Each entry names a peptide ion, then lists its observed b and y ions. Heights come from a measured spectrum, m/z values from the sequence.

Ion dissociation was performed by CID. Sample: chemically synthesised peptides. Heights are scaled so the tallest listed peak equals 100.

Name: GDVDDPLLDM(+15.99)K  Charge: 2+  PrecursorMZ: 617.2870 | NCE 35
mass_to_charge=173.056 rel=1 id=b_2
mass_to_charge=272.124 rel=11 id=b_3
mass_to_charge=294.148 rel=25 id=y_2
mass_to_charge=318.175 rel=1 id=y_5^2
mass_to_charge=366.702 rel=1 id=y_6^2
mass_to_charge=387.151 rel=15 id=b_4
mass_to_charge=409.175 rel=59 id=y_3
mass_to_charge=424.215 rel=1 id=y_7^2
mass_to_charge=481.729 rel=1 id=y_8^2
mass_to_charge=502.178 rel=41 id=b_5
mass_to_charge=522.259 rel=39 id=y_4
mass_to_charge=531.263 rel=53 id=y_9^2
mass_to_charge=588.776 rel=3 id=y_10^2
mass_to_charge=599.231 rel=10 id=b_6
mass_to_charge=635.343 rel=4 id=y_5
mass_to_charge=712.315 rel=27 id=b_7
mass_to_charge=732.396 rel=100 id=y_6
mass_to_charge=825.399 rel=60 id=b_8
mass_to_charge=847.423 rel=49 id=y_7
mass_to_charge=940.426 rel=20 id=b_9
mass_to_charge=962.450 rel=62 id=y_8
mass_to_charge=1061.518 rel=4 id=y_9
mass_to_charge=1087.461 rel=6 id=b_10

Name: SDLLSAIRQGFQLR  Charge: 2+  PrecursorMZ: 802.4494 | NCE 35
mass_to_charge=288.203 rel=1 id=y_2
mass_to_charge=316.150 rel=2 id=b_3
mass_to_charge=416.262 rel=1 id=y_3
mass_to_charge=429.234 rel=1 id=b_4
mass_to_charge=452.759 rel=1 id=y_7^2
mass_to_charge=509.301 rel=1 id=y_8^2
mass_to_charge=516.266 rel=1 id=b_5
mass_to_charge=521.288 rel=1 id=b_10^2
mass_to_charge=544.820 rel=1 id=y_9^2
mass_to_charge=563.330 rel=1 id=y_4
mass_to_charge=587.304 rel=1 id=b_6
mass_to_charge=588.336 rel=1 id=y_10^2
mass_to_charge=594.822 rel=1 id=b_11^2
mass_to_charge=620.352 rel=3 id=y_5
mass_to_charge=644.878 rel=1 id=y_11^2
mass_to_charge=658.852 rel=1 id=b_12^2
mass_to_charge=701.420 rel=100 id=y_12^2
mass_to_charge=715.394 rel=1 id=b_13^2
mass_to_charge=748.410 rel=5 id=y_6
mass_to_charge=758.933 rel=1 id=y_13^2
mass_to_charge=856.489 rel=2 id=b_8
mass_to_charge=904.511 rel=1 id=y_7
mass_to_charge=984.547 rel=1 id=b_9
mass_to_charge=1017.595 rel=1 id=y_8
mass_to_charge=1041.569 rel=1 id=b_10
mass_to_charge=1088.632 rel=1 id=y_9
mass_to_charge=1175.664 rel=1 id=y_10
mass_to_charge=1188.637 rel=1 id=b_11
mass_to_charge=1288.748 rel=1 id=y_11
mass_to_charge=1316.696 rel=2 id=b_12
mass_to_charge=1401.833 rel=1 id=y_12
mass_to_charge=1429.780 rel=3 id=b_13

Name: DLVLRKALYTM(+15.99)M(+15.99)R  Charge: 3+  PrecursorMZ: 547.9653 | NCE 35
mass_to_charge=175.119 rel=1 id=y_1
mass_to_charge=229.118 rel=30 id=b_2
mass_to_charge=235.099 rel=1 id=y_3^2
mass_to_charge=285.622 rel=2 id=y_4^2
mass_to_charge=299.190 rel=2 id=b_5^2
mass_to_charge=322.154 rel=2 id=y_2
mass_to_charge=328.187 rel=12 id=b_3
mass_to_charge=363.237 rel=1 id=b_6^2
mass_to_charge=367.154 rel=6 id=y_5^2
mass_to_charge=398.756 rel=15 id=b_7^2
mass_to_charge=423.696 rel=4 id=y_6^2
mass_to_charge=441.271 rel=10 id=b_4
mass_to_charge=455.298 rel=11 id=b_8^2
mass_to_charge=459.215 rel=2 id=y_7^2
mass_to_charge=469.190 rel=15 id=y_3
mass_to_charge=523.262 rel=14 id=y_8^2
mass_to_charge=536.829 rel=7 id=b_9^2
mass_to_charge=570.237 rel=28 id=y_4
mass_to_charge=587.353 rel=1 id=b_10^2
mass_to_charge=597.372 rel=4 id=b_5
mass_to_charge=601.313 rel=10 id=y_9^2
mass_to_charge=657.855 rel=61 id=y_10^2
mass_to_charge=660.871 rel=1 id=b_11^2
mass_to_charge=707.389 rel=100 id=y_11^2
mass_to_charge=725.467 rel=17 id=b_6
mass_to_charge=733.301 rel=37 id=y_5
mass_to_charge=734.389 rel=14 id=b_12^2
mass_to_charge=763.931 rel=1 id=y_12^2
mass_to_charge=796.504 rel=5 id=b_7
mass_to_charge=846.385 rel=12 id=y_6
mass_to_charge=909.588 rel=4 id=b_8
mass_to_charge=917.422 rel=2 id=y_7
mass_to_charge=1045.517 rel=1 id=y_8
mass_to_charge=1072.651 rel=1 id=b_9
mass_to_charge=1173.699 rel=1 id=b_10

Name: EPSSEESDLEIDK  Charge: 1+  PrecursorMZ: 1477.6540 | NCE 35
mass_to_charge=504.266 rel=5 id=y_4
mass_to_charge=530.209 rel=4 id=b_5
mass_to_charge=617.350 rel=32 id=y_5
mass_to_charge=659.252 rel=2 id=b_6
mass_to_charge=732.377 rel=15 id=y_6
mass_to_charge=746.284 rel=1 id=b_7
mass_to_charge=819.409 rel=28 id=y_7
mass_to_charge=861.311 rel=6 id=b_8
mass_to_charge=948.452 rel=15 id=y_8
mass_to_charge=974.395 rel=15 id=b_9
mass_to_charge=1077.495 rel=5 id=y_9
mass_to_charge=1103.438 rel=22 id=b_10
mass_to_charge=1164.527 rel=21 id=y_10
mass_to_charge=1216.522 rel=21 id=b_11
mass_to_charge=1251.559 rel=100 id=y_11
mass_to_charge=1331.548 rel=19 id=b_12
mass_to_charge=1348.611 rel=87 id=y_12

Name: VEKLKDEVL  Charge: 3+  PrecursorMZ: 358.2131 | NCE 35
mass_to_charge=132.102 rel=20 id=y_1
mass_to_charge=179.110 rel=1 id=b_3^2
mass_to_charge=229.118 rel=12 id=b_2
mass_to_charge=231.170 rel=1 id=y_2
mass_to_charge=302.171 rel=3 id=y_5^2
mass_to_charge=358.713 rel=1 id=y_6^2
mass_to_charge=421.735 rel=2 id=b_7^2
mass_to_charge=422.761 rel=4 id=y_7^2
mass_to_charge=471.269 rel=100 id=b_8^2
mass_to_charge=475.240 rel=1 id=y_4
mass_to_charge=487.282 rel=11 id=y_8^2
mass_to_charge=598.392 rel=1 id=b_5
mass_to_charge=603.335 rel=2 id=y_5
mass_to_charge=713.419 rel=11 id=b_6
mass_to_charge=716.419 rel=1 id=y_6
mass_to_charge=842.462 rel=2 id=b_7
mass_to_charge=844.514 rel=1 id=y_7

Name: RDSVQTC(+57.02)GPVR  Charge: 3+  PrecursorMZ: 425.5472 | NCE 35
mass_to_charge=175.119 rel=17 id=y_1
mass_to_charge=180.087 rel=2 id=b_3^2
mass_to_charge=186.124 rel=5 id=y_3^2
mass_to_charge=214.634 rel=11 id=y_4^2
mass_to_charge=229.622 rel=6 id=b_4^2
mass_to_charge=272.135 rel=9 id=b_2
mass_to_charge=274.187 rel=5 id=y_2
mass_to_charge=293.651 rel=56 id=b_5^2
mass_to_charge=294.650 rel=27 id=y_5^2
mass_to_charge=344.175 rel=59 id=b_6^2
mass_to_charge=345.174 rel=47 id=y_6^2
mass_to_charge=359.167 rel=7 id=b_3
mass_to_charge=371.240 rel=31 id=y_3
mass_to_charge=409.203 rel=100 id=y_7^2
mass_to_charge=428.262 rel=23 id=y_4
mass_to_charge=452.701 rel=39 id=b_8^2
mass_to_charge=458.236 rel=70 id=b_4
mass_to_charge=501.227 rel=2 id=b_9^2
mass_to_charge=502.253 rel=1 id=y_9^2
mass_to_charge=550.761 rel=13 id=b_10^2
mass_to_charge=586.294 rel=35 id=b_5
mass_to_charge=588.292 rel=57 id=y_5
mass_to_charge=687.342 rel=9 id=b_6
mass_to_charge=689.340 rel=54 id=y_6
mass_to_charge=817.398 rel=10 id=y_7
mass_to_charge=847.373 rel=2 id=b_7
mass_to_charge=904.394 rel=3 id=b_8

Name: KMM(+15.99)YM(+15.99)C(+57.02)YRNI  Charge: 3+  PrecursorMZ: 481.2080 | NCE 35
mass_to_charge=204.093 rel=1 id=b_3^2
mass_to_charge=246.145 rel=3 id=y_2
mass_to_charge=260.143 rel=3 id=b_2
mass_to_charge=283.158 rel=5 id=y_4^2
mass_to_charge=285.624 rel=3 id=b_4^2
mass_to_charge=359.142 rel=85 id=b_5^2
mass_to_charge=363.174 rel=18 id=y_5^2
mass_to_charge=402.246 rel=36 id=y_3
mass_to_charge=407.178 rel=20 id=b_3
mass_to_charge=436.691 rel=21 id=y_6^2
mass_to_charge=439.157 rel=42 id=b_6^2
mass_to_charge=518.223 rel=11 id=y_7^2
mass_to_charge=520.689 rel=19 id=b_7^2
mass_to_charge=565.309 rel=39 id=y_4
mass_to_charge=570.241 rel=22 id=b_4
mass_to_charge=591.741 rel=3 id=y_8^2
mass_to_charge=598.740 rel=20 id=b_8^2
mass_to_charge=655.761 rel=100 id=b_9^2
mass_to_charge=717.277 rel=11 id=b_5
mass_to_charge=725.340 rel=64 id=y_5
mass_to_charge=872.375 rel=1 id=y_6
mass_to_charge=877.307 rel=4 id=b_6
mass_to_charge=1182.474 rel=1 id=y_8

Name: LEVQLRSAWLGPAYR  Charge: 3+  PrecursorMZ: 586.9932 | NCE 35
mass_to_charge=169.595 rel=1 id=y_2^2
mass_to_charge=175.119 rel=1 id=y_1
mass_to_charge=205.113 rel=1 id=y_3^2
mass_to_charge=243.134 rel=15 id=b_2
mass_to_charge=253.640 rel=7 id=y_4^2
mass_to_charge=338.692 rel=4 id=y_6^2
mass_to_charge=342.202 rel=3 id=b_3
mass_to_charge=370.227 rel=4 id=b_6^2
mass_to_charge=409.219 rel=3 id=y_3
mass_to_charge=431.732 rel=10 id=y_7^2
mass_to_charge=449.261 rel=13 id=b_8^2
mass_to_charge=467.251 rel=4 id=y_8^2
mass_to_charge=470.261 rel=4 id=b_4
mass_to_charge=506.272 rel=50 id=y_4
mass_to_charge=510.767 rel=2 id=y_9^2
mass_to_charge=542.301 rel=56 id=b_9^2
mass_to_charge=563.294 rel=100 id=y_5
mass_to_charge=598.843 rel=32 id=b_10^2
mass_to_charge=627.354 rel=45 id=b_11^2
mass_to_charge=645.359 rel=9 id=y_11^2
mass_to_charge=675.880 rel=3 id=b_12^2
mass_to_charge=676.378 rel=30 id=y_6
mass_to_charge=709.389 rel=13 id=y_12^2
mass_to_charge=711.399 rel=3 id=b_13^2
mass_to_charge=739.446 rel=8 id=b_6
mass_to_charge=758.923 rel=59 id=y_13^2
mass_to_charge=823.444 rel=10 id=y_14^2
mass_to_charge=826.478 rel=3 id=b_7
mass_to_charge=862.457 rel=13 id=y_7
mass_to_charge=897.515 rel=11 id=b_8
mass_to_charge=933.494 rel=1 id=y_8
mass_to_charge=1020.526 rel=2 id=y_9
mass_to_charge=1083.595 rel=14 id=b_9
mass_to_charge=1196.679 rel=2 id=b_10
mass_to_charge=1253.700 rel=2 id=b_11

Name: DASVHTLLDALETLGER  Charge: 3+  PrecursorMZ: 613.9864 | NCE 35
mass_to_charge=175.119 rel=2 id=y_1
mass_to_charge=181.095 rel=1 id=y_3^2
mass_to_charge=237.637 rel=3 id=y_4^2
mass_to_charge=255.619 rel=2 id=b_5^2
mass_to_charge=274.103 rel=2 id=b_3
mass_to_charge=288.161 rel=7 id=y_5^2
mass_to_charge=304.162 rel=7 id=y_2
mass_to_charge=306.143 rel=1 id=b_6^2
mass_to_charge=361.183 rel=60 id=y_3
mass_to_charge=373.172 rel=3 id=b_4
mass_to_charge=409.224 rel=6 id=y_7^2
mass_to_charge=419.227 rel=4 id=b_8^2
mass_to_charge=444.743 rel=9 id=y_8^2
mass_to_charge=474.267 rel=20 id=y_4
mass_to_charge=476.740 rel=6 id=b_9^2
mass_to_charge=502.256 rel=4 id=y_9^2
mass_to_charge=512.259 rel=26 id=b_10^2
mass_to_charge=568.801 rel=100 id=b_11^2
mass_to_charge=575.315 rel=87 id=y_5
mass_to_charge=611.278 rel=1 id=b_6
mass_to_charge=633.322 rel=75 id=b_12^2
mass_to_charge=665.864 rel=1 id=y_12^2
mass_to_charge=683.846 rel=36 id=b_13^2
mass_to_charge=704.357 rel=44 id=y_6
mass_to_charge=724.362 rel=3 id=b_7
mass_to_charge=734.394 rel=5 id=y_13^2
mass_to_charge=740.388 rel=54 id=b_14^2
mass_to_charge=768.899 rel=7 id=b_15^2
mass_to_charge=817.441 rel=6 id=y_7
mass_to_charge=827.444 rel=4 id=y_15^2
mass_to_charge=833.420 rel=9 id=b_16^2
mass_to_charge=837.446 rel=5 id=b_8
mass_to_charge=888.479 rel=2 id=y_8
mass_to_charge=952.473 rel=10 id=b_9
mass_to_charge=1003.505 rel=1 id=y_9
mass_to_charge=1023.511 rel=26 id=b_10
mass_to_charge=1116.589 rel=1 id=y_10
mass_to_charge=1136.595 rel=4 id=b_11
mass_to_charge=1265.637 rel=1 id=b_12
mass_to_charge=1330.721 rel=1 id=y_12
mass_to_charge=1366.685 rel=1 id=b_13

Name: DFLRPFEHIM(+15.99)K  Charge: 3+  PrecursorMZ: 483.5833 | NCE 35
mass_to_charge=147.113 rel=1 id=y_1
mass_to_charge=147.578 rel=1 id=y_2^2
mass_to_charge=204.120 rel=1 id=y_3^2
mass_to_charge=263.103 rel=14 id=b_2
mass_to_charge=266.648 rel=1 id=b_4^2
mass_to_charge=272.649 rel=8 id=y_4^2
mass_to_charge=294.148 rel=3 id=y_2
mass_to_charge=315.174 rel=1 id=b_5^2
mass_to_charge=337.171 rel=1 id=y_5^2
mass_to_charge=376.187 rel=1 id=b_3
mass_to_charge=388.708 rel=1 id=b_6^2
mass_to_charge=407.232 rel=11 id=y_3
mass_to_charge=459.231 rel=3 id=y_7^2
mass_to_charge=521.759 rel=10 id=b_8^2
mass_to_charge=532.288 rel=5 id=b_4
mass_to_charge=537.282 rel=15 id=y_8^2
mass_to_charge=544.291 rel=9 id=y_4
mass_to_charge=578.301 rel=4 id=b_9^2
mass_to_charge=593.824 rel=100 id=y_9^2
mass_to_charge=629.341 rel=4 id=b_5
mass_to_charge=651.819 rel=14 id=b_10^2
mass_to_charge=667.358 rel=5 id=y_10^2
mass_to_charge=673.334 rel=3 id=y_5
mass_to_charge=776.409 rel=3 id=b_6
mass_to_charge=820.402 rel=1 id=y_6
mass_to_charge=905.452 rel=6 id=b_7
mass_to_charge=917.455 rel=3 id=y_7
mass_to_charge=1042.510 rel=1 id=b_8
mass_to_charge=1073.556 rel=1 id=y_8
mass_to_charge=1155.595 rel=1 id=b_9

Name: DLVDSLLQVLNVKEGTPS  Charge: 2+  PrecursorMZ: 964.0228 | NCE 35
mass_to_charge=304.150 rel=2 id=y_3
mass_to_charge=328.187 rel=1 id=b_3
mass_to_charge=361.172 rel=1 id=y_4
mass_to_charge=443.214 rel=2 id=b_4
mass_to_charge=490.214 rel=6 id=y_5
mass_to_charge=522.290 rel=1 id=y_10^2
mass_to_charge=530.246 rel=2 id=b_5
mass_to_charge=586.320 rel=1 id=y_11^2
mass_to_charge=618.309 rel=85 id=y_6
mass_to_charge=643.330 rel=8 id=b_6
mass_to_charge=699.404 rel=3 id=y_13^2
mass_to_charge=717.378 rel=24 id=y_7
mass_to_charge=719.419 rel=2 id=b_13^2
mass_to_charge=756.414 rel=13 id=b_7
mass_to_charge=783.940 rel=4 id=b_14^2
mass_to_charge=800.433 rel=3 id=y_15^2
mass_to_charge=812.451 rel=2 id=b_15^2
mass_to_charge=831.421 rel=58 id=y_8
mass_to_charge=862.975 rel=70 id=b_16^2
mass_to_charge=884.472 rel=15 id=b_8
mass_to_charge=906.509 rel=1 id=y_17^2
mass_to_charge=911.501 rel=5 id=b_17^2
mass_to_charge=944.505 rel=30 id=y_9
mass_to_charge=983.541 rel=28 id=b_9
mass_to_charge=1043.573 rel=15 id=y_10
mass_to_charge=1096.625 rel=45 id=b_10
mass_to_charge=1171.632 rel=11 id=y_11
mass_to_charge=1210.668 rel=13 id=b_11
mass_to_charge=1284.716 rel=9 id=y_12
mass_to_charge=1309.736 rel=100 id=b_12
mass_to_charge=1397.800 rel=3 id=y_13
mass_to_charge=1437.831 rel=7 id=b_13
mass_to_charge=1484.832 rel=1 id=y_14
mass_to_charge=1566.874 rel=10 id=b_14
mass_to_charge=1599.859 rel=1 id=y_15
mass_to_charge=1623.895 rel=5 id=b_15
mass_to_charge=1724.943 rel=96 id=b_16

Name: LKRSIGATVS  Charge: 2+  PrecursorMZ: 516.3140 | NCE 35
mass_to_charge=205.118 rel=1 id=y_2
mass_to_charge=242.186 rel=1 id=b_2
mass_to_charge=299.705 rel=1 id=b_5^2
mass_to_charge=306.166 rel=1 id=y_3
mass_to_charge=328.216 rel=1 id=b_6^2
mass_to_charge=363.735 rel=7 id=b_7^2
mass_to_charge=377.203 rel=1 id=y_4
mass_to_charge=395.725 rel=1 id=y_8^2
mass_to_charge=398.287 rel=3 id=b_3
mass_to_charge=414.259 rel=20 id=b_8^2
mass_to_charge=434.225 rel=1 id=y_5
mass_to_charge=459.772 rel=2 id=y_9^2
mass_to_charge=463.793 rel=100 id=b_9^2
mass_to_charge=485.319 rel=3 id=b_4
mass_to_charge=547.309 rel=1 id=y_6
mass_to_charge=598.404 rel=6 id=b_5
mass_to_charge=634.341 rel=1 id=y_7
mass_to_charge=655.425 rel=1 id=b_6
mass_to_charge=726.462 rel=13 id=b_7
mass_to_charge=790.442 rel=3 id=y_8
mass_to_charge=827.510 rel=4 id=b_8
mass_to_charge=918.537 rel=1 id=y_9
mass_to_charge=926.578 rel=1 id=b_9